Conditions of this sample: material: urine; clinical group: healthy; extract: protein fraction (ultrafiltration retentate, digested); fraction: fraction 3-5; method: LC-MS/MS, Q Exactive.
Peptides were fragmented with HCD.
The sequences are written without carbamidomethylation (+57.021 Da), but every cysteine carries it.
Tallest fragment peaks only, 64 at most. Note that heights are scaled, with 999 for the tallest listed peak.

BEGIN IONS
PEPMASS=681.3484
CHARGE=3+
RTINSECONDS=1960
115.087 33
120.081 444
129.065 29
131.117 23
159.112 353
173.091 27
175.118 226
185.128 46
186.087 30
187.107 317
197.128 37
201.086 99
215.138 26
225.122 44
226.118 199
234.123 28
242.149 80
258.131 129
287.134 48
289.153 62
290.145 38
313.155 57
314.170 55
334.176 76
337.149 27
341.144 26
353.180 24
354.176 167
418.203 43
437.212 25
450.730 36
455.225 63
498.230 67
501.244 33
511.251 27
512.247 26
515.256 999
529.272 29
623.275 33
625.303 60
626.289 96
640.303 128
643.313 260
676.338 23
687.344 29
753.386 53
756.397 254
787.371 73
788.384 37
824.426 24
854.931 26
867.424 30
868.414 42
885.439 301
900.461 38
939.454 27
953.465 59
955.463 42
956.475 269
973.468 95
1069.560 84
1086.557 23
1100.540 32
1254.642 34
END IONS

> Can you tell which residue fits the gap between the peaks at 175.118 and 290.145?
They sit 115.027 apart, and that matches aspartate (D) (residue mass 115.027).

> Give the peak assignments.
Imm-F: 120.081
a2+: 159.112
int. AE-CO: 173.091
y1+: 175.118
int. LA: 185.128
int. GQ: 186.087
b2+: 187.107
int. AE: 201.086
int. PQ: 226.118
int. QL: 242.149
y4++: 258.131
int. QTG: 287.134
y2+: 290.145
y5-H2O++: 313.155
int. LAE: 314.170
b3+: 334.176
int. PQD: 341.144
int. PQQ: 354.176
y3+: 418.203
int. PQQT: 455.225
y4-NH3+: 498.230
int. FPQQ: 501.244
int. PQQTG: 512.247
y4+: 515.256
y5-H2O+: 625.303
y5-NH3+: 626.289
int. PQQTGQ: 640.303
y5+: 643.313
b6+: 687.344
y6+: 756.397
b7+: 788.384
y15++: 854.931
y7-H2O+: 867.424
y7-NH3+: 868.414
y7+: 885.439
y8-NH3+: 939.454
b9-H2O+: 955.463
y8+: 956.475
b9+: 973.468
y9+: 1069.560
b10+: 1086.557
y11+: 1254.642

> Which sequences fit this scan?
- SVFPQQTGQLAELQPQDR [0.99]

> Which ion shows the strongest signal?
Ion: y4+. m/z: 515.256. Corresponds to the last 4 residues (PQDR), charge 1+.

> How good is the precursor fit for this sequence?
Theory gives m/z 681.3482; the error is then +0.2 ppm.